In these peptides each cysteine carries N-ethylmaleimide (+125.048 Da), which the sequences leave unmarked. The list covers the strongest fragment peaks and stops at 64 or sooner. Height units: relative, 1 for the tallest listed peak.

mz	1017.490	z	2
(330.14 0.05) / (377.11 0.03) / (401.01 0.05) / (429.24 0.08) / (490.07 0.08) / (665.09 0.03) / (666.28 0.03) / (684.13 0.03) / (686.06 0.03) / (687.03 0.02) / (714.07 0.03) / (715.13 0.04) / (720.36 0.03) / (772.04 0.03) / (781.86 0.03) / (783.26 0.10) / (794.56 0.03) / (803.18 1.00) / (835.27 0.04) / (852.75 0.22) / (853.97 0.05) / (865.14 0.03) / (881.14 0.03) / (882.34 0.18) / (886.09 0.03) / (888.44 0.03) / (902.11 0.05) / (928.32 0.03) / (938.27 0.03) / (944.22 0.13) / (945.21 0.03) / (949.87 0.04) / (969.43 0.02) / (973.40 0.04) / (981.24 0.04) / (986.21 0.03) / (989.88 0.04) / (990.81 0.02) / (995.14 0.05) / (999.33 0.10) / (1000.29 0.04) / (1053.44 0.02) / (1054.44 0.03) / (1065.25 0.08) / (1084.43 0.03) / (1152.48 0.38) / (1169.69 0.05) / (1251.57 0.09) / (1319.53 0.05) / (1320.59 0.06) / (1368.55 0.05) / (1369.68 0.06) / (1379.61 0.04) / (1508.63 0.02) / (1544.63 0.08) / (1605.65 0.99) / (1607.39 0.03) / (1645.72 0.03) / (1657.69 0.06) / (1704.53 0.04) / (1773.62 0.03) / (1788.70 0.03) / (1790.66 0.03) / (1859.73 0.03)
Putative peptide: VMVVPEQVSDDDMVLMAR (very high)
Elemental formula: C85H144N22O29S3 | Explained intensity: 67% | Backbone bonds with an ion: 14 of 17 | Order taken from the database: V1-V3, M13-V14
Fragment matches: 803.18 y14++, 1605.65 y14, 1152.48 y10, 852.75 y15++, 882.34 b8, 783.26 b7, 1251.57 y11, 490.07 y4, 429.24 b4, 1544.63 b14, 1657.69 b15, 330.14 b3, 835.27 y7, 1379.61 y12, 1788.70 b16, 1084.43 b10, 377.11 y3, 720.36 y6, 1859.73 b17, 969.43 b9, 1508.63 y13

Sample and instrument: The enzyme used for digestion was trypsin. Data were collected with CID fragmentation on Orbitrap Fusion Lumos. The fragment scans are low resolution (about ±0.5 m/z).